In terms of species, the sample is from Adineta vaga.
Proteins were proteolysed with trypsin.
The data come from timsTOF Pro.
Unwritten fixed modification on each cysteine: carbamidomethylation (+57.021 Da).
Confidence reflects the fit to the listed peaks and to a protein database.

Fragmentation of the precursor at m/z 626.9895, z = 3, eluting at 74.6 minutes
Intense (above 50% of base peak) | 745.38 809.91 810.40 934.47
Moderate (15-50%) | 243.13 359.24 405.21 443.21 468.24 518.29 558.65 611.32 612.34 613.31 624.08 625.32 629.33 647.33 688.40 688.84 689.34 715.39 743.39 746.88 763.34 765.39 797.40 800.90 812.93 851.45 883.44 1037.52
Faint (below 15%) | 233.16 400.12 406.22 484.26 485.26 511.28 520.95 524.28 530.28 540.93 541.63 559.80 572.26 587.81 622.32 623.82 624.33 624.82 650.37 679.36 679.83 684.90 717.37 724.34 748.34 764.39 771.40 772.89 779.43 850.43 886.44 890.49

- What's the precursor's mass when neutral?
  Applying (m/z − 1.00728) × 3 yields 1877.947 Da.

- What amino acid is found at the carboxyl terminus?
  Arginine, symbol R.

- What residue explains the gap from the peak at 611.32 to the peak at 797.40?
  It works out to 186.08, which fits tryptophan (W) (residue mass 186.08).

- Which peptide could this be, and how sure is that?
  LFELEEAIHWHDALR 99%

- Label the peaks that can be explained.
    233.16 a2
  359.24 y3
  443.21 LEEA internal
  524.28 y8^2+
  559.80 y9^2+
  611.32 y5
  679.83 y11-18^2+
  688.84 y11^2+
  745.38 y12^2+
  797.40 y6
  800.90 y13-18^2+
  809.91 y13^2+
  810.40 y13^2+ 13C
  883.44 y14^2+
  934.47 y7

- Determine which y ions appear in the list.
  y3, y5, y6, y7, y8, y9, y11, y12, y13 and y14.